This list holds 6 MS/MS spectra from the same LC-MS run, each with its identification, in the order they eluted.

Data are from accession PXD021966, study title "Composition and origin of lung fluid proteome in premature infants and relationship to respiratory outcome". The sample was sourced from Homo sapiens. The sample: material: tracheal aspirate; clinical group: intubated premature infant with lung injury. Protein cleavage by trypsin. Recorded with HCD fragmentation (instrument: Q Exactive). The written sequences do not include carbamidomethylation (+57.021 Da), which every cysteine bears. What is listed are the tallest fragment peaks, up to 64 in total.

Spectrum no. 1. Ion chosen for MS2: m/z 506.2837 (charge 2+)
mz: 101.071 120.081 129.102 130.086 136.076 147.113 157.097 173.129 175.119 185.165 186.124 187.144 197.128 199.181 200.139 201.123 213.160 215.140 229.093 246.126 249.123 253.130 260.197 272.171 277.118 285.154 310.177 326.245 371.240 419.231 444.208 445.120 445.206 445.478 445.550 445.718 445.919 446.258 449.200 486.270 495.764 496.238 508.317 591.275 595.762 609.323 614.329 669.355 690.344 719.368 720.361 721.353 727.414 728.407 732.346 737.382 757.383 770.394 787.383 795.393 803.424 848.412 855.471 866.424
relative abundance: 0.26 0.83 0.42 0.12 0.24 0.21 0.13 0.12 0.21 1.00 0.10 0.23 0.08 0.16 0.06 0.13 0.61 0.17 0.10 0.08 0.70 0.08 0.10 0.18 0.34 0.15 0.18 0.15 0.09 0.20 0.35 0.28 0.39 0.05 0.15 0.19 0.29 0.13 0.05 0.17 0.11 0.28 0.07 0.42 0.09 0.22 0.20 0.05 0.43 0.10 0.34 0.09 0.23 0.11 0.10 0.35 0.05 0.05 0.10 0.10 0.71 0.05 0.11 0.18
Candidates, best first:
1. GVQLQDVPR (prob. 0.90)
Formula: C43H74N14O14
Observed mass: 1010.553 Da
Cleavage: one end was not made by the enzyme
Marked peaks:
101.071 → imm Q
129.102 → a2
157.097 → b2
175.119 → y1
272.171 → y2
285.154 → b3
371.240 → y3
419.231 → y7-H2O^2
486.270 → y4
614.329 → y5
727.414 → y6
855.471 → y7

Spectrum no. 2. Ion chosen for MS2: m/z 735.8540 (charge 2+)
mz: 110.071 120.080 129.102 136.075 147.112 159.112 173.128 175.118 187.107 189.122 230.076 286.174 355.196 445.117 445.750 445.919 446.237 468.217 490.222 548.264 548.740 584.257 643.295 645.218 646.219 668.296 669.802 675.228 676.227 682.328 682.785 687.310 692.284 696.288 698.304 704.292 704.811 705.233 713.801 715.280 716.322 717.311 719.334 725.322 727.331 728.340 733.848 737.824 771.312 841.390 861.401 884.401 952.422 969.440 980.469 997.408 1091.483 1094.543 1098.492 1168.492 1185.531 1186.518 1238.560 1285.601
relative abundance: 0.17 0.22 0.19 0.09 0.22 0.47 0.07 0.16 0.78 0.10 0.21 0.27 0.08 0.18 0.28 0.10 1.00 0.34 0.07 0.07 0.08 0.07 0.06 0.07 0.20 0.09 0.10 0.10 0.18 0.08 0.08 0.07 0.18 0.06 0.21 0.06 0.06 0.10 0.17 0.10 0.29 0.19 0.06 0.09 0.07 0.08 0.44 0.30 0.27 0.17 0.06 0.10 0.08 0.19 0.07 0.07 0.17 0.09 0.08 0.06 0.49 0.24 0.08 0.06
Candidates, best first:
1. SVVSEQCNHLQAV (prob. 0.99)
Formula: C60H99N19O22S
Observed mass: 1469.693 Da
Cleavage: one end was not made by the enzyme
Marked peaks:
110.071 → imm H
159.112 → a2
187.107 → b2
189.122 → y2
286.174 → b3
355.196 → b4-H2O
584.257 → y10-H2O^2
668.296 → b12-H2O^2
727.331 → parent-NH3^2
841.390 → y7
952.422 → y8-NH3
969.440 → y8
1098.492 → y9
1168.492 → y10-NH3
1185.531 → y10

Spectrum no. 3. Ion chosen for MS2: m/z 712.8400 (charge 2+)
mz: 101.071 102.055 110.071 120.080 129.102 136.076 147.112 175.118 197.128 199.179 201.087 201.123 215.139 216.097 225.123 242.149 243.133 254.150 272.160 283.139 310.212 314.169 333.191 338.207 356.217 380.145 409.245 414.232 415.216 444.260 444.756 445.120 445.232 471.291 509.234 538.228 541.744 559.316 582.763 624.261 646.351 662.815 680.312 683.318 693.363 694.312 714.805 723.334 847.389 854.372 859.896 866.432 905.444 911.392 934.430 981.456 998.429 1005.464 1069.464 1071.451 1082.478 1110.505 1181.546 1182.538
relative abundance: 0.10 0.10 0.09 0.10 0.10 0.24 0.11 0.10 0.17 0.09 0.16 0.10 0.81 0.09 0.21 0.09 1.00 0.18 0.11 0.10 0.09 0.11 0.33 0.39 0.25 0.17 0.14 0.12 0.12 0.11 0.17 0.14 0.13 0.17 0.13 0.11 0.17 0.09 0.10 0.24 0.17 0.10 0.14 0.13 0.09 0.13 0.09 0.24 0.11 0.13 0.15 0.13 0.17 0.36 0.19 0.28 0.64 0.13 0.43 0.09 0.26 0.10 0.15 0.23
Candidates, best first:
1. ELLASGMVDNM(+15.99)TK (prob. 0.99)
Formula: C58H101N15O22S2
Observed mass: 1423.665 Da
Cleavage: one end was not made by the enzyme
Marked peaks:
102.055 → a1
129.102 → y1-H2O
147.112 → y1
215.139 → a2
216.097 → int(ASG)
225.123 → b2-H2O
243.133 → b2
254.150 → int(LAS-H2O)
272.160 → int(LAS)
338.207 → b3-H2O
356.217 → b3
409.245 → b4-H2O
509.234 → y4
582.763 → y11-H2O^2
624.261 → y5
723.334 → y6
854.372 → y7
911.392 → y8
934.430 → y9-CH4SO
998.429 → y9
1005.464 → y10-CH4SO
1069.464 → y10
1182.538 → y11

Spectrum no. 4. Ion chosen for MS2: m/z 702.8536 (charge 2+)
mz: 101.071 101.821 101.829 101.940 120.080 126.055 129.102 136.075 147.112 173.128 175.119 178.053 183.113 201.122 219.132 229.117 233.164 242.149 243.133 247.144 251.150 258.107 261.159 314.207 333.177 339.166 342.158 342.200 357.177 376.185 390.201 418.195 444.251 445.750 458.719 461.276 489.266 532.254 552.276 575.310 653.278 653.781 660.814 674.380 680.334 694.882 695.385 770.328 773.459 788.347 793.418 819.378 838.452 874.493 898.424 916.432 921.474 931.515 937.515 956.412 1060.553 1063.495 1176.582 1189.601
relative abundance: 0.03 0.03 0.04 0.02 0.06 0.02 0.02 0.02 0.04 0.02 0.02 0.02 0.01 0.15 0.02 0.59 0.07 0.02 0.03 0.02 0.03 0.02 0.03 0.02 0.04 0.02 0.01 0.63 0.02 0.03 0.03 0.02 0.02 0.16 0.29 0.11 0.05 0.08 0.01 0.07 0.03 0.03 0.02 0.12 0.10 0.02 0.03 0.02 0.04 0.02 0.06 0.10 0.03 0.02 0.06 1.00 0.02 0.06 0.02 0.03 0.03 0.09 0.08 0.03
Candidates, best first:
1. VELFPN(+0.98)GQSVGEK (prob. 0.90)
Formula: C62H97N15O22
Observed mass: 1403.693 Da
Marked peaks:
101.071 → imm Q
120.080 → imm F
129.102 → y1-H2O
147.112 → y1
201.122 → a2
229.117 → b2
233.164 → int(LF-CO)
243.133 → int(EL)
261.159 → int(LF)
314.207 → a3
333.177 → y3
342.200 → b3
390.201 → int(ELF)
458.719 → y9^2
461.276 → a4
489.266 → b4
532.254 → y10^2
819.378 → y8
898.424 → y9-H2O
916.432 → y9
1063.495 → y10
1176.582 → y11

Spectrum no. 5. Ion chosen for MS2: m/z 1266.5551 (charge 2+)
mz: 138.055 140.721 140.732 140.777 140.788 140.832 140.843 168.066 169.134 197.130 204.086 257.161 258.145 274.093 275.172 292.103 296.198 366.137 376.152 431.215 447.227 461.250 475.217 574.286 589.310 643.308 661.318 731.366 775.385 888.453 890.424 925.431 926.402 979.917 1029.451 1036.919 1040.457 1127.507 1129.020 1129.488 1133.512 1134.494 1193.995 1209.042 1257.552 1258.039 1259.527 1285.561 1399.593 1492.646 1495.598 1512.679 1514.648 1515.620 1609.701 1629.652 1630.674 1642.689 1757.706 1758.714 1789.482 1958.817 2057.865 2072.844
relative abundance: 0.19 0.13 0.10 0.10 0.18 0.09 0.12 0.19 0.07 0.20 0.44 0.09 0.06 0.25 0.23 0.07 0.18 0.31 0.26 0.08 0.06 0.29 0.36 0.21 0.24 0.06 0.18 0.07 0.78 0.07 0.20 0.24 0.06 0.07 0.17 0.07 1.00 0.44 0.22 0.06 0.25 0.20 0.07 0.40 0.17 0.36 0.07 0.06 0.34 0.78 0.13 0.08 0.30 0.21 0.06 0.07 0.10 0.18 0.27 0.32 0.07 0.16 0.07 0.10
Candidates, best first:
1. DYPVVSIEDPFDQDDWGAWQK with a sodium ion in place of a proton (+21.982 Da) (unlocalised) (prob. 0.90)
Observed mass: 2531.096 Da
Marked peaks:
169.134 → int(PV-CO)
197.130 → int(PV)
257.161 → y2-H2O
258.145 → y2-NH3
275.172 → y2
296.198 → int(PVV)
376.152 → b3
447.227 → a4
461.250 → y3
475.217 → b4
574.286 → b5
589.310 → y5
643.308 → b6-H2O
661.318 → b6
775.385 → y6
890.424 → y7
979.917 → y16^2
1029.451 → y17^2
1040.457 → b9
1127.507 → y19^2
1133.512 → y9
1209.042 → y20^2
1257.552 → parent-H2O^2
1258.039 → parent-NH3^2
1399.593 → b12
1492.646 → y12
1629.652 → y13
1642.689 → b14
1757.706 → b15
1758.714 → y14
1958.817 → y16
2057.865 → y17

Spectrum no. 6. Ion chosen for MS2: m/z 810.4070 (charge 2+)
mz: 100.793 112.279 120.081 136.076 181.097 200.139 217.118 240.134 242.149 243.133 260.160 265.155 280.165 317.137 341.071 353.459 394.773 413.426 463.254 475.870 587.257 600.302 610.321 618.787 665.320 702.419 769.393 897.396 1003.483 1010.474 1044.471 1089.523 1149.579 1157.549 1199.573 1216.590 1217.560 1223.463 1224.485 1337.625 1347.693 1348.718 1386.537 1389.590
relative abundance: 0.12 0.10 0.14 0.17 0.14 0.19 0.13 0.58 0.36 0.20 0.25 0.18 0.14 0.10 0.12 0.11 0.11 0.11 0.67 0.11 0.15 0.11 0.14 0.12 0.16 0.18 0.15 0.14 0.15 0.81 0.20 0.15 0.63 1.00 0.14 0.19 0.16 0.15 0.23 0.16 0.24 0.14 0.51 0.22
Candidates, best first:
1. DVDKEFYLFPTVF (prob. 0.85)
2. other (prob. 0.15)
Formula: C80H110N14O22
Observed mass: 1618.799 Da
Cleavage: one end was not made by the enzyme
Marked peaks:
120.081 → imm F
136.076 → imm Y
265.155 → y2
463.254 → y4
610.321 → y5
897.396 → b7
1010.474 → b8
1157.549 → b9